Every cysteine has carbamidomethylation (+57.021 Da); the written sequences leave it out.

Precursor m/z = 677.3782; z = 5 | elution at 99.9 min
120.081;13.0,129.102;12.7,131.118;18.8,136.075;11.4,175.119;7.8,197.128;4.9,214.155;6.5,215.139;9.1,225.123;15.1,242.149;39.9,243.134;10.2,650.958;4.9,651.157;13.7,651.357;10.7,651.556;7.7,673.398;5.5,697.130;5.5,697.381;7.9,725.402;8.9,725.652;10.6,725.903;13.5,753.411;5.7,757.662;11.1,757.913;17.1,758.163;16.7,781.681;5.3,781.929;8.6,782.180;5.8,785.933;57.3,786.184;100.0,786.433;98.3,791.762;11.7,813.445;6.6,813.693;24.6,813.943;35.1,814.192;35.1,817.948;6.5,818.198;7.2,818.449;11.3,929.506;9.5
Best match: IQLELTQVKSEIDRKIAEKDEEIEQLKR with an M+1 precursor
Assignment confidence: possible
Runners-up: nothing close
Fragment matches:
* 242.149 = b2
* 225.123 = b2-NH3
* 818.449 = b14-H2O²⁺
* 175.119 = y1
* 214.155 = a2
* 673.398 = y5

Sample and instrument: Sample species: Homo sapiens. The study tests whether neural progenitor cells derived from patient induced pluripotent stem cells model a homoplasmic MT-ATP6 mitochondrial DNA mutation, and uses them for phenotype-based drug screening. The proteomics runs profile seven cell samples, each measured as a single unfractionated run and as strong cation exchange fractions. Proteolysis was carried out with trypsin. Acquired with HCD fragmentation.